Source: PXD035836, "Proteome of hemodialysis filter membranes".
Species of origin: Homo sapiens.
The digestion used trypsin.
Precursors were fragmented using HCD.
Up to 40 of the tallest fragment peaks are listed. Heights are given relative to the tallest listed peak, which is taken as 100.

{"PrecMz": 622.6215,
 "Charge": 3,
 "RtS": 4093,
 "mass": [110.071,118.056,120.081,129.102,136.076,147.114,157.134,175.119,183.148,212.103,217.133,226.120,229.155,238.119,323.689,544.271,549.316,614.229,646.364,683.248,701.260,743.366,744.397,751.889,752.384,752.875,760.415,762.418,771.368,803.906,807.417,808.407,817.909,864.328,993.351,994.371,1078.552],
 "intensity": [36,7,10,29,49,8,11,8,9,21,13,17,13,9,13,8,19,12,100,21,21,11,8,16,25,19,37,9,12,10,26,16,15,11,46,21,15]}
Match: HESMESYELNPFINR
Confidence: 99%
PTMs: none
Precursor error: +0.7 ppm
Bonds covered: 8 of 14
Taxon: Homo sapiens
Termini: one end was not made by the enzyme
What each peak is:
175.12 y1
549.32 y4
646.36 y5
323.69 y5++
760.42 y6
614.23 b5
701.26 b6
864.33 b7
993.35 b8
683.25 b6-H2O
212.10 int. NP
110.07 imm H
120.08 imm F
136.08 imm Y